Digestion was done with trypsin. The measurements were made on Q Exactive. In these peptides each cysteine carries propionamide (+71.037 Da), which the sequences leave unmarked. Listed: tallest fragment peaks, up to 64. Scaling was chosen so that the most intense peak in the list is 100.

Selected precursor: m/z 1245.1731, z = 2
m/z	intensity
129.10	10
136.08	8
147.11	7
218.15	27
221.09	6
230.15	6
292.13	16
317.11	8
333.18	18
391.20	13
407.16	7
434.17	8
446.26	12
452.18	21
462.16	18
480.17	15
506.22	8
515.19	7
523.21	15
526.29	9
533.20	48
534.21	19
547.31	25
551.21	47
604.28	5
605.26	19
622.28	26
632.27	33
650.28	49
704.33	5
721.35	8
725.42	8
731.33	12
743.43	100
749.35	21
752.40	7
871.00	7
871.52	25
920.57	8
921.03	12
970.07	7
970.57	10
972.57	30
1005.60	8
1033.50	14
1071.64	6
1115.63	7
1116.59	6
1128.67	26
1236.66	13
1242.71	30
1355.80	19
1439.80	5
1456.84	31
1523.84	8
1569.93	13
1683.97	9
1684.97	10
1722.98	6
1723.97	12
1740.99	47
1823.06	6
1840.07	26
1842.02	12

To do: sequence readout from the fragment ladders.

The 2+ precursor ion, m/z 1245.1731, has neutral mass 2488.332 Da.

y ladder as read from the C-terminus, with water plus a proton (19.018) as the base:
y1 147.11: +128.09 = K
y2 218.15: +71.04 = A
y3 333.18: +115.03 = D
y4 446.26: +113.08 = L/I
y5 547.31: +101.05 = T
y7 743.43: +196.12 = a gap that could be P + V
y8 871.52: +128.09 = K
y9 972.57: +101.05 = T
y10 1071.64: +99.07 = V
y11 1128.67: +57.03 = G
y12 1242.71: +114.04 = N
y13 1355.80: +113.09 = L/I
y14 1456.84: +101.04 = T
y15 1569.93: +113.09 = L/I
y16 1683.97: +114.04 = N
y17 1740.99: +57.02 = G
y18 1840.07: +99.08 = V
Final y -> MH+: 649.27 = an unread stretch

b series | from N-terminus | start H+ (1.007):
b(n) 317.11: +316.10 = an unread stretch
b(n) 480.17: +163.06 = Y
b(n) 551.21: +71.04 = A
b(n) 650.28: +99.07 = V
b(n) 749.35: +99.07 = V
b(n) 1033.50: +284.15 = a gap that could be Q + R

The steps fix <gap 316.10>YAVVGNLTLNGVTK<gap 196.12>TLDAK, where a mass stands for residues that they leave open. I and L are not distinguished.

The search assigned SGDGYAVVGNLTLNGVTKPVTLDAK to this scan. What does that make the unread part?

Gap 316.10 -> SGDG (316.102)
Gap 196.12 -> PV (196.121)
Calculated mass 2488.317 Da; observed 2488.332 Da.

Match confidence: 0.99
Ion assignments:
* 129.10 = y(1)-H2O
* 136.08 = imm(Y)
* 147.11 = y(1)
* 218.15 = y(2)
* 221.09 = int. GY
* 230.15 = int. TK
* 292.13 = int. GYA
* 317.11 = b(4)
* 333.18 = y(3)
* 391.20 = int. GYAV
* 407.16 = int. DGYA
* 446.26 = y(4)
* 452.18 = a(5)
* 462.16 = b(5)-H2O
* 480.17 = b(5)
* 523.21 = a(6)
* 526.29 = int. PVTLD
* 533.20 = b(6)-H2O
* 547.31 = y(5)
* 551.21 = b(6)
* 622.28 = a(7)
* 632.27 = b(7)-H2O
* 650.28 = b(7)
* 721.35 = a(8)
* 725.42 = y(7)-H2O
* 731.33 = b(8)-H2O
* 743.43 = y(7)
* 749.35 = b(8)
* 871.00 = y(17)++
* 871.52 = y(8)
* 970.07 = y(19)++
* 970.57 = y(19)++ 13C
* 972.57 = y(9)
* 1033.50 = b(11)
* 1071.64 = y(10)
* 1115.63 = y(22)++
* 1128.67 = y(11)
* 1236.66 = precursor-NH3++
* 1242.71 = y(12)
* 1355.80 = y(13)
* 1439.80 = y(14)-NH3
* 1456.84 = y(14)
* 1569.93 = y(15)
* 1683.97 = y(16)
* 1684.97 = y(16) 13C
* 1722.98 = y(17)-H2O
* 1723.97 = y(17)-NH3
* 1740.99 = y(17)
* 1840.07 = y(18)